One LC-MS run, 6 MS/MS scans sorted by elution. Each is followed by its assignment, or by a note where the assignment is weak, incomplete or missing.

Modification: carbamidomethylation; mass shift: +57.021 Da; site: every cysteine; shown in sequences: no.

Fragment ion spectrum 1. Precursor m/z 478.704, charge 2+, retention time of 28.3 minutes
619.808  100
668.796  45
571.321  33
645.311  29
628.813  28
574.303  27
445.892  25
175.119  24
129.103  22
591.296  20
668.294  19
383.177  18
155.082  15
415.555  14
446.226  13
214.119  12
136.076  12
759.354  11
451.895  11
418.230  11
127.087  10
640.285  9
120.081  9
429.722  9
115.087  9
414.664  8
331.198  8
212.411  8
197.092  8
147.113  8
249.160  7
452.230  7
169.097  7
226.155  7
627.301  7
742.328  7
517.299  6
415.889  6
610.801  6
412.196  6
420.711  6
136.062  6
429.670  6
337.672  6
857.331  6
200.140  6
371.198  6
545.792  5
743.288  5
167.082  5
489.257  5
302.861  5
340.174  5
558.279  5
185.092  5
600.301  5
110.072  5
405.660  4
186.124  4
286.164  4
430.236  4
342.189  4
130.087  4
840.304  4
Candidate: VNSS[Phospho]WQR
P(correct): 95%
Close rivals: VNS[Phospho]SWQR 5%
The peaks do not settle the modification site.
Ion assignments (top candidate): 175.12 = y1+; 489.26 = y3+; 743.29 = y5+; 857.33 = y6+; 214.12 = b2+; 558.28 = y4-H3PO4+; 645.31 = y5-H3PO4+; 759.35 = y6-H3PO4+; 840.30 = y6-NH3+; 197.09 = b2-NH3+; 186.12 = a2+

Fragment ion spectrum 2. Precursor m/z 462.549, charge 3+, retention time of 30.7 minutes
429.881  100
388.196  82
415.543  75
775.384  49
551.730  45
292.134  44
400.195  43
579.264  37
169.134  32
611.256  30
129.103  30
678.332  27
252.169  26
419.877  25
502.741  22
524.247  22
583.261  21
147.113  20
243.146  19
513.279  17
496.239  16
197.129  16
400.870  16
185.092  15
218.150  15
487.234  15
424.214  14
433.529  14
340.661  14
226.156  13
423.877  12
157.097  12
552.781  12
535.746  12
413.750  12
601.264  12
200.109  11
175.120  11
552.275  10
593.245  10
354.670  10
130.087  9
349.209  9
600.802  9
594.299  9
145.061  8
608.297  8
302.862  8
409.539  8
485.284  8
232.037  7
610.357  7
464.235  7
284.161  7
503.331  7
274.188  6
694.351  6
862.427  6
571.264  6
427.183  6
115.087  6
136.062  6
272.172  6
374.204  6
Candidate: S[Phospho]RSSLPVDDTTK
P(correct): 50%
Close rivals: SRS[Phospho]SLPVDDTTK 40%; SRSS[Phospho]LPVDDTTK 5%
The peaks do not settle the modification site.
Ion assignments (top candidate): 147.11 = y1+; 349.21 = y3+; 464.24 = y4+; 579.26 = y5+; 678.33 = y6+; 775.38 = y7+; 388.20 = y7++; 611.26 = b5+; 129.10 = y1-H2O+; 130.09 = y1-NH3+; 400.20 = b4-H3PO4+; 513.28 = b5-H3PO4+; 593.25 = b5-H2O+; 583.26 = a5+; 427.18 = internal PVDD

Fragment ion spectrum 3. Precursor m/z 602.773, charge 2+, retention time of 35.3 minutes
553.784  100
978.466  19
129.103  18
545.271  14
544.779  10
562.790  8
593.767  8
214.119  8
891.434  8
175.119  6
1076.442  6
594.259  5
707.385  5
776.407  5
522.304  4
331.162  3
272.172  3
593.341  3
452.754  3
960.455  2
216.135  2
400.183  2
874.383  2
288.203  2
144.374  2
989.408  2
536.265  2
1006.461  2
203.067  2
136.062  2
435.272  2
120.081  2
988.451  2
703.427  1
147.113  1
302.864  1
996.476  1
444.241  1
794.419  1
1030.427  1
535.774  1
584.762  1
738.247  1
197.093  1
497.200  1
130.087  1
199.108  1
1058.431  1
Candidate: KSDS[Phospho]NASFLR
P(correct): 99%
Ion assignments: 175.12 = y1+; 288.20 = y2+; 435.27 = y3+; 522.30 = y4+; 593.34 = y5+; 707.39 = y6+; 874.38 = y7+; 989.41 = y8+; 1076.44 = y9+; 216.14 = b2+; 331.16 = b3+; 1030.43 = b9+; 776.41 = y7-H3PO4+; 891.43 = y8-H3PO4+; 978.47 = y9-H3PO4+; 1058.43 = y9-H2O+; 199.11 = b2-NH3+; 400.18 = b4-H3PO4+; 553.78 = parent-H3PO4++; 593.77 = parent-H2O++; 594.26 = parent-NH3++; 203.07 = internal SD; 120.08 = F immonium

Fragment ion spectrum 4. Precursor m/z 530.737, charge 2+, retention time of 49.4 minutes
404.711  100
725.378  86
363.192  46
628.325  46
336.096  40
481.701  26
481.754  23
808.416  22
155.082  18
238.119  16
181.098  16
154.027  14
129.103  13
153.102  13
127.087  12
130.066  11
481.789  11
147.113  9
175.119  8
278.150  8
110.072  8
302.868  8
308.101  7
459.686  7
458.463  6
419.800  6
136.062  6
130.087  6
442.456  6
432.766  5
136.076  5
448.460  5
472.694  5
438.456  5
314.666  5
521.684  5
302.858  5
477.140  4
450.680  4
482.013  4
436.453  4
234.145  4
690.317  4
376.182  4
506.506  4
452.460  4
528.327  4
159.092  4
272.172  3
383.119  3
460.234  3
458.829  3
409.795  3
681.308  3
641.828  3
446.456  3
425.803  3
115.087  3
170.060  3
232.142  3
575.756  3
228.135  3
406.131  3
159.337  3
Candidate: GPT[Phospho]PPAMGPR
P(correct): 99%
Ion assignments: 175.12 = y1+; 272.17 = y2+; 460.23 = y4+; 628.33 = y6+; 314.67 = y6++; 725.38 = y7+; 363.19 = y7++; 155.08 = b2+; 336.10 = b3+; 808.42 = y8-H3PO4+; 404.71 = y8-H3PO4++; 238.12 = b3-H3PO4+; 127.09 = a2+; 308.10 = a3+

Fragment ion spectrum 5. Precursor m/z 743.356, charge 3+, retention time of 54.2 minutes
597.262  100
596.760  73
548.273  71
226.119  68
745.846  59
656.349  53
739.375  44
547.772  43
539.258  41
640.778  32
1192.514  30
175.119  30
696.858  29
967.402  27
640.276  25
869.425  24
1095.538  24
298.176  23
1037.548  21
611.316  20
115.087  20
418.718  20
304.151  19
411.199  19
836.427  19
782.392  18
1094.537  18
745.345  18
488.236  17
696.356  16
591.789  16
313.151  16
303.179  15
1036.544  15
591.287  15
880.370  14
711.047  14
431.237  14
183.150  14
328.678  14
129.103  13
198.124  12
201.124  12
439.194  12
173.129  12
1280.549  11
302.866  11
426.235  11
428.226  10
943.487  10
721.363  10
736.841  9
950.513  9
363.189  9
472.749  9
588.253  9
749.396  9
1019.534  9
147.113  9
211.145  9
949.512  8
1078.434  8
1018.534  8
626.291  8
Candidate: LSPQGQQPLSPQSGS[Phospho]PQQQR
P(correct): 99%
Ion assignments: 175.12 = y1+; 303.18 = y2+; 431.24 = y3+; 656.35 = y5+; 328.68 = y5++; 880.37 = y7+; 967.40 = y8+; 1192.51 = y10+; 596.76 = y10++; 640.28 = y11++; 745.35 = y13++; 201.12 = b2+; 298.18 = b3+; 426.24 = b4+; 611.32 = b6+; 739.38 = b7+; 836.43 = b8+; 949.51 = b9+; 1036.54 = b10+; 363.19 = y6-H3PO4++; 782.39 = y7-H3PO4+; 869.43 = y8-H3PO4+; 1078.43 = y9-NH3+; 1094.54 = y10-H3PO4+; 547.77 = y10-H3PO4++; 591.29 = y11-H3PO4++; 696.36 = y13-H3PO4++; 721.36 = b7-H2O+; 1018.53 = b10-H2O+; 173.13 = a2+; 183.15 = internal PL-CO; 198.12 = internal PQ-CO; 211.15 = internal PL; 226.12 = internal PQ; 313.15 = internal SPQ; 411.20 = internal PQGQ; 539.26 = internal PQGQQ; 591.79 = y11-H3PO4++ isotope; 597.26 = y10++ isotope; 640.78 = y11++ isotope; 950.51 = b9+ isotope; 1019.53 = b10-H2O+ isotope; 1095.54 = y10-H3PO4+ isotope

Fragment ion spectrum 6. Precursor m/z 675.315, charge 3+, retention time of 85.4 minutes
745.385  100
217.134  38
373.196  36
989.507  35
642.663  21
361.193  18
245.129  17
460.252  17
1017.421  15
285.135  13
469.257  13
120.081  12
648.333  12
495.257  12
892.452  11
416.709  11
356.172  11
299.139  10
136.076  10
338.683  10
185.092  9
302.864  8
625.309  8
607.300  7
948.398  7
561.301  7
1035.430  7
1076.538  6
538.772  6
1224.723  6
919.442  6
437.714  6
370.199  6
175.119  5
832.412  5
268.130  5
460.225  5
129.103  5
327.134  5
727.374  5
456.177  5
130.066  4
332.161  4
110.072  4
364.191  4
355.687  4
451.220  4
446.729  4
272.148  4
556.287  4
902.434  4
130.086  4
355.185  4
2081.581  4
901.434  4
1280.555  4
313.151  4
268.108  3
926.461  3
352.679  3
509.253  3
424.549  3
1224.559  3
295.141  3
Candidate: FHALSS[Phospho]PQSPFPSTPTSR
P(correct): 98%
Ion assignments: 175.12 = y1+; 460.25 = y4+; 561.30 = y5+; 648.33 = y6+; 745.39 = y7+; 373.20 = y7++; 892.45 = y8+; 446.73 = y8++; 989.51 = y9+; 495.26 = y9++; 1076.54 = y10+; 538.77 = y10++; 285.14 = b2+; 356.17 = b3+; 469.26 = b4+; 556.29 = b5+; 948.40 = b8+; 1035.43 = b9+; 272.15 = y5-H2O++; 727.37 = y7-H2O+; 364.19 = y7-H2O++; 625.31 = b6-H3PO4+; 1017.42 = b9-H2O+; 185.09 = internal SP; 217.13 = internal PF-CO; 245.13 = internal PF; 295.14 = internal PQS-H2O; 313.15 = internal PQS; 332.16 = internal SPF; 110.07 = H immonium; 120.08 = F immonium

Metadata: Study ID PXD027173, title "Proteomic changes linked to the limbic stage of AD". Sample species: Homo sapiens. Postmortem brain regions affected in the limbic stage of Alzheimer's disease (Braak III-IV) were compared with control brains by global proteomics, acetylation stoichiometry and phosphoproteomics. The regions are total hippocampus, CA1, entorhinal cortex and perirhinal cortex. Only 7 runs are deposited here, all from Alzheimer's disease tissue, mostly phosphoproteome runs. Recorded for this sample: material: brain tissue, entorhinal cortex; clinical group: Alzheimer's disease (Braak stage III-IV); extract: Fe(III)-IMAC phosphopeptide enrichment. Peptides were generated by digestion with trypsin. Note that the data were acquired on Q Exactive HF with HCD fragmentation.